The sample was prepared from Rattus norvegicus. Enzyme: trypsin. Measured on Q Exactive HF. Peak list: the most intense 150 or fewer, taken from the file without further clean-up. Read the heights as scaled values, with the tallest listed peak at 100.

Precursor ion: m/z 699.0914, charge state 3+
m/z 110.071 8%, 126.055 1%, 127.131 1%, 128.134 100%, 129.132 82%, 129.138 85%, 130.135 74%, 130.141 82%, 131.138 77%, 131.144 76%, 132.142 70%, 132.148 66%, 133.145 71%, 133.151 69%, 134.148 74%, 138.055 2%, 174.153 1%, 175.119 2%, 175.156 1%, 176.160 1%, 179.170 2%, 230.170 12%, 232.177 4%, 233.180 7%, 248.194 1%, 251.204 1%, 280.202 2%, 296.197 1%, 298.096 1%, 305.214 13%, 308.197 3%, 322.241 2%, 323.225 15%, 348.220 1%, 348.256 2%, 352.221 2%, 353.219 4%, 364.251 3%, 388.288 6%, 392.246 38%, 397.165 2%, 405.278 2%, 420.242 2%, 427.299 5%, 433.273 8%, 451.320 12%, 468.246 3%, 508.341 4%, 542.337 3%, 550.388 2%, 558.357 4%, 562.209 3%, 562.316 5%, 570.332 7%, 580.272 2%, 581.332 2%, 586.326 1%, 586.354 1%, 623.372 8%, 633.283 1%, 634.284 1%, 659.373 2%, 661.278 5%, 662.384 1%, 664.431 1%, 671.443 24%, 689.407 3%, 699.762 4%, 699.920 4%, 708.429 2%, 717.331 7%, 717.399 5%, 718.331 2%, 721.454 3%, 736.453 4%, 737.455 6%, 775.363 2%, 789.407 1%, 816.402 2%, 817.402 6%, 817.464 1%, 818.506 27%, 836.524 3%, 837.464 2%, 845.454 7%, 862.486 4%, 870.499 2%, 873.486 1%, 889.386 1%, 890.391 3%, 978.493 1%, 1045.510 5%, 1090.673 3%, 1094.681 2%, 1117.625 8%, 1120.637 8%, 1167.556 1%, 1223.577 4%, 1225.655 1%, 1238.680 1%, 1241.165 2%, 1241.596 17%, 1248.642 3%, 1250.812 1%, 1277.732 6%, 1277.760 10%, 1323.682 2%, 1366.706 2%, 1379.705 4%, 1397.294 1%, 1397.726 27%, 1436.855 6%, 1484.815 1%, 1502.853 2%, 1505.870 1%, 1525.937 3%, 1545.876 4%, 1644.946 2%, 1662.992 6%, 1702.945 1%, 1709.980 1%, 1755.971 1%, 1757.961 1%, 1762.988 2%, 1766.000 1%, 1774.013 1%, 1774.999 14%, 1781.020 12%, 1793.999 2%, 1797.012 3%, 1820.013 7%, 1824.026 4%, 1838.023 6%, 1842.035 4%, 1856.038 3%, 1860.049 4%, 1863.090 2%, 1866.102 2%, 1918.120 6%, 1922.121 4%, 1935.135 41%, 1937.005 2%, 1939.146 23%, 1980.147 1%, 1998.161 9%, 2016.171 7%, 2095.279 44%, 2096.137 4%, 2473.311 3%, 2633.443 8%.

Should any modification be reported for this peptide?
Yes, the peptide is modified: a TMTpro tag on the N-terminus, a TMTpro tag on K5 and a TMTpro tag on K10.

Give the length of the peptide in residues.
Residue count: 10.

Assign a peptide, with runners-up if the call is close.
[TMTpro]-QHFQK[TMTpro]PGNVK[TMTpro] (confident)

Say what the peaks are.
451.32 (y1 +K[TMTpro]), 550.39 (y2 +V), 664.43 (y3 +N), 721.45 (y4 +G), 818.51 (y5 +P), 1250.81 (y6 +K[TMTpro]), 1525.94 (y8 +FQ), 1662.99 (y9 +H), 433.27 (b1 +[TMTpro]-Q), 570.33 (b2 +H), 717.40 (b3 +F), 845.45 (b4 +Q), 1277.76 (b5 +K[TMTpro]), 1545.88 (b8 +PGN), 1644.95 (b9 +V), 405.28 (a1), 542.34 (a2), 689.41 (a3), 817.46 (a4), 110.07 (imm H), 305.21 (tag ion), 127.13 (reporter), 128.13 (reporter), 129.13 (reporter), 129.14 (reporter), 130.14 (reporter), 130.14 (reporter), 131.14 (reporter), 131.14 (reporter), 132.14 (reporter), 132.15 (reporter), 133.15 (reporter), 133.15 (reporter), 134.15 (reporter)